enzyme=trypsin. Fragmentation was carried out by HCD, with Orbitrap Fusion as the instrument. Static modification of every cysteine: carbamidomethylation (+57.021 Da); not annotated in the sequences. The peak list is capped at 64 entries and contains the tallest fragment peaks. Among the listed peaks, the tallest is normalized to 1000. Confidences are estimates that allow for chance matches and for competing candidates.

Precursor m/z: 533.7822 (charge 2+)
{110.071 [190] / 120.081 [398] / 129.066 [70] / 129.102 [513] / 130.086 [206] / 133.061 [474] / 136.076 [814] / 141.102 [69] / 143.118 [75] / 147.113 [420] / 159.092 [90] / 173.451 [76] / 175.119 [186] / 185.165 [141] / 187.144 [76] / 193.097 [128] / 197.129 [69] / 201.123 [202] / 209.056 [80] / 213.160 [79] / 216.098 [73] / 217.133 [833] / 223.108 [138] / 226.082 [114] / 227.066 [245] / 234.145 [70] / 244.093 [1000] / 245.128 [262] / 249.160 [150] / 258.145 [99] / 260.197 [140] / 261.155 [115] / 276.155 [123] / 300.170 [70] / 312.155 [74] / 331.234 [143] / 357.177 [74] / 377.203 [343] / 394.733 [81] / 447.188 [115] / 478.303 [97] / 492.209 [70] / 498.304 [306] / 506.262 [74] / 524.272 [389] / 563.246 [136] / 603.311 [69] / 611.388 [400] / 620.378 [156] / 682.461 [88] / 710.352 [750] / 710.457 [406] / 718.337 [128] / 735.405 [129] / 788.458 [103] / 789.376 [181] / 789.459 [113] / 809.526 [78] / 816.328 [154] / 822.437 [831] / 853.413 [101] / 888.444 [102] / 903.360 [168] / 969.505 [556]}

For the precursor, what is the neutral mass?
Result 1065.550 Da; calc: (m/z − 1.00728) × 2.

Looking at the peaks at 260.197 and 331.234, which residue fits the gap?
Observed 71.037, residue mass 71.037, matched to alanine (A).

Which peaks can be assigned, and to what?
147.11 → y1
260.20 → y2
331.23 → y3
478.30 → y4
620.38 → y6
735.41 → y7
822.44 → y8
969.51 → y9
245.13 → b2
447.19 → b4
129.10 → y1-H2O
130.09 → y1-NH3
217.13 → a2
120.08 → imm. F

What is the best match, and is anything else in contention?
PFSDAAFALK
Match confidence: 0.99
Competing matches: none